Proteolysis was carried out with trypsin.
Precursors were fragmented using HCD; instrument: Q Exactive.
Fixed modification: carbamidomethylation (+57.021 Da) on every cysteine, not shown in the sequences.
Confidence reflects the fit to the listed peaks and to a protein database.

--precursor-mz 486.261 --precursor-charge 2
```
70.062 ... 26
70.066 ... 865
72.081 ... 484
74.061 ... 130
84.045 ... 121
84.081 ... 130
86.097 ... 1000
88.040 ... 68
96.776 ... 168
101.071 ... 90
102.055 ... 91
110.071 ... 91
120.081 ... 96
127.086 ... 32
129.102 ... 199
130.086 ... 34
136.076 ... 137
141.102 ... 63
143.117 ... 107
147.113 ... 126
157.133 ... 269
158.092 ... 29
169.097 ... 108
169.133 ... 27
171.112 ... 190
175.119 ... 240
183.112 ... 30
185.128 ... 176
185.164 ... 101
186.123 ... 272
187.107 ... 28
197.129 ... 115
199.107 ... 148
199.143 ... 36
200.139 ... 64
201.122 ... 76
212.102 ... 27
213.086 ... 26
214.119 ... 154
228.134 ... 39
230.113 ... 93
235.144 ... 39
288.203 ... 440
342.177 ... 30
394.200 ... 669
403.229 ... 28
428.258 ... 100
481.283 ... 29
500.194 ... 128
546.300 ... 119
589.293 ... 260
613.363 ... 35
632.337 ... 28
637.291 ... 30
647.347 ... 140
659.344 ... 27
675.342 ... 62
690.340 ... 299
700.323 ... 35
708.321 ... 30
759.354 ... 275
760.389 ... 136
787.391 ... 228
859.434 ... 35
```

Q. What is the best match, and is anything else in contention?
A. LAPTGEDLR - 0.99

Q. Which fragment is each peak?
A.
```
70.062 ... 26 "unassigned"
70.066 ... 865 "P immonium"
72.081 ... 484 "unassigned"
74.061 ... 130 "T immonium"
84.045 ... 121 "E-H2O immonium"
84.081 ... 130 "unassigned"
86.097 ... 1000 "L/I immonium"
88.040 ... 68 "D immonium"
96.776 ... 168 "unassigned"
101.071 ... 90 "unassigned"
102.055 ... 91 "E immonium"
110.071 ... 91 "unassigned"
120.081 ... 96 "unassigned"
127.086 ... 32 "unassigned"
129.102 ... 199 "unassigned"
130.086 ... 34 "unassigned"
136.076 ... 137 "unassigned"
141.102 ... 63 "int. AP-CO"
143.117 ... 107 "unassigned"
147.113 ... 126 "unassigned"
157.133 ... 269 "a2"
158.092 ... 29 "y1-NH3"
169.097 ... 108 "int. AP"
169.133 ... 27 "unassigned"
171.112 ... 190 "int. PT-CO"
175.119 ... 240 "y1"
183.112 ... 30 "unassigned"
185.128 ... 176 "b2"
185.164 ... 101 "unassigned"
186.123 ... 272 "unassigned"
187.107 ... 28 "unassigned"
197.129 ... 115 "unassigned"
199.107 ... 148 "int. PT"
199.143 ... 36 "unassigned"
200.139 ... 64 "unassigned"
201.122 ... 76 "unassigned"
212.102 ... 27 "unassigned"
213.086 ... 26 "unassigned"
214.119 ... 154 "unassigned"
228.134 ... 39 "unassigned"
230.113 ... 93 "unassigned"
235.144 ... 39 "unassigned"
288.203 ... 440 "y2"
342.177 ... 30 "unassigned"
394.200 ... 669 "y7++"
403.229 ... 28 "y3"
428.258 ... 100 "unassigned"
481.283 ... 29 "unassigned"
500.194 ... 128 "unassigned"
546.300 ... 119 "unassigned"
589.293 ... 260 "y5"
613.363 ... 35 "unassigned"
632.337 ... 28 "unassigned"
637.291 ... 30 "unassigned"
647.347 ... 140 "unassigned"
659.344 ... 27 "unassigned"
675.342 ... 62 "unassigned"
690.340 ... 299 "y6"
700.323 ... 35 "unassigned"
708.321 ... 30 "unassigned"
759.354 ... 275 "unassigned"
760.389 ... 136 "unassigned"
787.391 ... 228 "y7"
859.434 ... 35 "unassigned"
```

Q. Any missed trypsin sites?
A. Count: 0.

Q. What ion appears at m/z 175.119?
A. m/z 175.119 is assigned as y1, that is, the last residue (R), charge 1+.